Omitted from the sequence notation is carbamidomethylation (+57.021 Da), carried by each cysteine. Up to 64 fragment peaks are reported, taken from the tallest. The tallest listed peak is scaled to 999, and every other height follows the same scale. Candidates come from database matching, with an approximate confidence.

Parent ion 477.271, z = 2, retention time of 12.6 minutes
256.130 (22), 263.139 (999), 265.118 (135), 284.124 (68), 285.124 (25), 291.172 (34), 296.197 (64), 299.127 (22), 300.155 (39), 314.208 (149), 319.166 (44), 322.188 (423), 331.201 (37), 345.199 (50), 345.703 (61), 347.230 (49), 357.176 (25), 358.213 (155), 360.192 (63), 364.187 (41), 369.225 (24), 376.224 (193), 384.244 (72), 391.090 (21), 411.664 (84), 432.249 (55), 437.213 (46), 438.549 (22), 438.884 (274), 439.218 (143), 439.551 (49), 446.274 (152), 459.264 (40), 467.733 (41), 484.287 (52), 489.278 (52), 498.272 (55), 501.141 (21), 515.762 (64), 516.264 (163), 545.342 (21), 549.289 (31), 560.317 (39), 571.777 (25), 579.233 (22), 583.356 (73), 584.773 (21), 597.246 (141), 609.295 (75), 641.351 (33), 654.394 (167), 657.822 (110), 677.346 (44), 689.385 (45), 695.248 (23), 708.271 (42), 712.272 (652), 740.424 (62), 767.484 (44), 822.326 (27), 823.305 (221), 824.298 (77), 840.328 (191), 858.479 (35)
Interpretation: ADIAVHSLK (fairly confident, 90%)
PTMs: none
Explained intensity: 8%
Bonds covered: 5 of 8
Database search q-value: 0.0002
Protein: Porphobilinogen deaminase (hemC, Q1D8Z8)
Protein positions: 74-82
Protein's organism: Myxococcus xanthus
Measured neutral mass: 952.527 Da
Assigned peaks: 347.230 y3+ +SLK | 484.287 y4+ +H | 583.356 y5+ +V | 654.394 y6+ +A | 767.484 y7+ +I | 384.244 y7++ | 300.155 b3+ +ADI
Apparently also in the isolation window: LQDCDFR [z=2] - 322.188 y2+ | 357.176 b3+ | 437.213 y3+ | 597.246 y4+ | 712.272 y5+ | 840.328 y6+

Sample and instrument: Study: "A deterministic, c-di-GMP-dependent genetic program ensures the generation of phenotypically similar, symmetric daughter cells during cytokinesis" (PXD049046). The sample was obtained from Myxococcus xanthus. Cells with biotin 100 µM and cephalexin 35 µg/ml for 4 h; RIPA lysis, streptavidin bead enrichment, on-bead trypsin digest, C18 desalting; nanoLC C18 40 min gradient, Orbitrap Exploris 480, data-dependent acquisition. Sample conditions: material: cells; treatment: biotin 100 µM and cephalexin 35 µg/ml; time: 4 h; medium: 1% CTT liquid medium; extract: streptavidin enrichment of biotinylated proteins, on-bead tryptic digest. Proteolytic enzyme: trypsin. Instrument: Orbitrap Exploris 480, HCD.